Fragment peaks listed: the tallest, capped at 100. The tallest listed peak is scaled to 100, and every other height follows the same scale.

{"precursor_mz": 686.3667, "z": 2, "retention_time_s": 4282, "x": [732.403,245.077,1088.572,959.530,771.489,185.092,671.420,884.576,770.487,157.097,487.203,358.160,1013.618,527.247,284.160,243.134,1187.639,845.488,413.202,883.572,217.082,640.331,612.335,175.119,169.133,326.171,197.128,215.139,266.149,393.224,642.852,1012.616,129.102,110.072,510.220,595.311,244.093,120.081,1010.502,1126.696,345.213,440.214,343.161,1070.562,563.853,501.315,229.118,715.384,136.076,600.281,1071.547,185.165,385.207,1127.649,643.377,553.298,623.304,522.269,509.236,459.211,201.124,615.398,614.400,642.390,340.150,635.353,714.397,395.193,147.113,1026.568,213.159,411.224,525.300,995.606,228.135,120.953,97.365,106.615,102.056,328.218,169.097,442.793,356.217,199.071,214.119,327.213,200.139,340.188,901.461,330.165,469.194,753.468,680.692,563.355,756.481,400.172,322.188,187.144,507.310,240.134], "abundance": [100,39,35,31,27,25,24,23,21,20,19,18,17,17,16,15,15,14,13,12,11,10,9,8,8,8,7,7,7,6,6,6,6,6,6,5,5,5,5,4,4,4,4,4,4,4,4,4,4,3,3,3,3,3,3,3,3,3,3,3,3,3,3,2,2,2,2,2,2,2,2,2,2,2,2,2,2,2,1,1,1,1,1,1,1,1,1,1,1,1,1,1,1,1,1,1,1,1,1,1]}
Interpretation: SPVENIPLEAFR (confidence 99%)
Modifications: none
Formula: C62H98N16O19
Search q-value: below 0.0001
Source protein: Exodeoxyribonuclease III Xth (Pden_2372, A1B4L8)
Protein positions: 38-49
Precursor neutral mass: 1370.719 Da
Fragment assignments:
732.403,y(6)
1088.572,y(9)
959.530,y(8)
185.092,b(2)
157.097,a(2)
527.247,b(5)
284.160,b(3)
243.134,int. LE
1187.639,y(10)
845.488,y(7)
413.202,b(4)
640.331,b(6)
612.335,a(6)
175.119,y(1)
169.133,int. PV-CO
326.171,int. PVE
197.128,int. PV
215.139,int. LE-CO
266.149,b(3)-H2O
393.224,y(3)
642.852,y(11)(2+)
510.220,b(5)-NH3
244.093,int. EN
120.081,imm. F
440.214,int. PVEN
343.161,int. VEN
1070.562,y(9)-H2O
229.118,int. VE
715.384,y(6)-NH3
1071.547,y(9)-NH3
385.207,a(4)
553.298,int. PVENI
623.304,b(6)-NH3
522.269,y(4)
509.236,b(5)-H2O
201.124,int. VE-CO
635.353,y(5)
714.397,y(6)-H2O
395.193,b(4)-H2O
411.224,int. PLEA
228.135,int. NI
102.056,imm. E
200.139,int. NI-CO
340.188,int. PLE
322.188,y(2)

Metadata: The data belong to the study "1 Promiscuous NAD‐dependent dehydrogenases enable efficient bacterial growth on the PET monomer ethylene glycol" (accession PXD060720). The sample was obtained from Paracoccus denitrificans SD1. Recorded for this sample: material: cells. Digestion was done with trypsin. Measured on Orbitrap Exploris 480 (HCD).